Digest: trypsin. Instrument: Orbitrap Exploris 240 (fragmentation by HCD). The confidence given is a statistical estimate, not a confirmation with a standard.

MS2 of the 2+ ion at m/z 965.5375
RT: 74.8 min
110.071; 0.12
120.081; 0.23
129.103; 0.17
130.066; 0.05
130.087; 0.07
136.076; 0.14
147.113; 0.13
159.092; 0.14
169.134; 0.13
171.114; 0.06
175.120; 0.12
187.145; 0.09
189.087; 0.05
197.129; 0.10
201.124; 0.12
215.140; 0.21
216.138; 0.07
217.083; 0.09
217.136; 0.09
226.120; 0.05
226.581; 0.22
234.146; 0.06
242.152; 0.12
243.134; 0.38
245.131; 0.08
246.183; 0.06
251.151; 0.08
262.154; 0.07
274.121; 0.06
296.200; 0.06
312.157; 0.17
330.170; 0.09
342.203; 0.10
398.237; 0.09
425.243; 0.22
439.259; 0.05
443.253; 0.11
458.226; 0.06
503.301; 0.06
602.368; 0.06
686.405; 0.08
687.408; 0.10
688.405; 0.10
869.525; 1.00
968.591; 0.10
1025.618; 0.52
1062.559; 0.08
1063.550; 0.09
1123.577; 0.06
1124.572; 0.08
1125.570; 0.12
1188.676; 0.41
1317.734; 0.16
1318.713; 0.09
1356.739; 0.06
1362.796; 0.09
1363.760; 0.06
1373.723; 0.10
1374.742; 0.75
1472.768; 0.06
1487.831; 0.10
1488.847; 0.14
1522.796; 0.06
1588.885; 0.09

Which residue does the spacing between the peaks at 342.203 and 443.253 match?
It works out to 101.050, which fits threonine (T) (residue mass 101.048).

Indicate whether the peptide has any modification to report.
None.

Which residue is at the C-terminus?
It is arginine (R).

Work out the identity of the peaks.
175.120,y1 +R
262.154,y2 +S
503.301,y5 +AAV
602.368,y6 +V
869.525,y9 +PAV
968.591,y10 +V
1025.618,y11 +G
1188.676,y12 +Y
1317.734,y13 +E
1374.742,y14 +G
1487.831,y15 +L
1588.885,y16 +T
243.134,b2 +LE
342.203,b3 +V
443.253,b4 +T
1356.739,y14-H2O
425.243,b4-H2O
215.140,a2
169.134,VP-CO internal
171.114,LG internal
197.129,VP internal
201.124,VT internal
242.152,VAA internal
312.157,EVT-H2O internal
330.170,EVT internal
136.076,immonium Y
1488.847,y15 isotope

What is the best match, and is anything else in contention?
LEVTLGEYGVPAVVAAVSR
Confidence: confident, 99%
Alternative assignments: none

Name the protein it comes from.
GPI inositol-deacylase (At5g17670, A0A5S9Y515), residues 51 to 69; the same sequence is also encoded elsewhere (other genes: 3).